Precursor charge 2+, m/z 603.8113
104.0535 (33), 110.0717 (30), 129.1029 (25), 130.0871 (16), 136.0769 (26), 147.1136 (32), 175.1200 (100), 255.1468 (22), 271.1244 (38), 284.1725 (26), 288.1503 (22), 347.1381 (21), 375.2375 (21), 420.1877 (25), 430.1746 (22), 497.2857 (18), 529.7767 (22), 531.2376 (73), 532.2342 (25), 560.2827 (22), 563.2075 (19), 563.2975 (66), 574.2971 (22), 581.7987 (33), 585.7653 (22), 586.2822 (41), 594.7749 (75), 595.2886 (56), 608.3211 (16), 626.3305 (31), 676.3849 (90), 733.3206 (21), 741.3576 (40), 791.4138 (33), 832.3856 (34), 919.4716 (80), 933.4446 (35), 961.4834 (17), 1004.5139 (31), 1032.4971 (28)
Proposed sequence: MRQDAMVTVR [secure]
Modifications: none
Molecular formula: C48H87N17O15S2
Mass error: +5.9 ppm
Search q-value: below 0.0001
Protein: Methyl-accepting chemotaxis protein (C3Y92_09005, A0A4P6HKB3)
Neutral mass: 1205.608 Da
Fragment assignments:
| m/z | ion |
|---|---|
| 104.0535 | M immonium |
| 175.1200 | y1 |
| 271.1244 | b2-NH3 |
| 288.1503 | b2 |
| 375.2375 | y3 |
| 529.7767 | y9-NH3++ |
| 531.2376 | b4 |
| 676.3849 | y6 |
| 733.3206 | b6 |
| 791.4138 | y7 |
| 832.3856 | b7 |
| 919.4716 | y8 |
| 1004.5139 | a9 |
| 1032.4971 | b9 |

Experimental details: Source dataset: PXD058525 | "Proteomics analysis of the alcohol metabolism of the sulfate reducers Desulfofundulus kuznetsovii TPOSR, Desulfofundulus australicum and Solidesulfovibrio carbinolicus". Sample details: material: cells; genotype: wild type; treatment: electron donor: methanol; dose: 20 mM; medium: sulfate basal medium with cobalt and vitamin B12; time: mid-exponential phase. Cleavage enzyme: trypsin. Instrument: Orbitrap Exploris 480; fragmentation: HCD.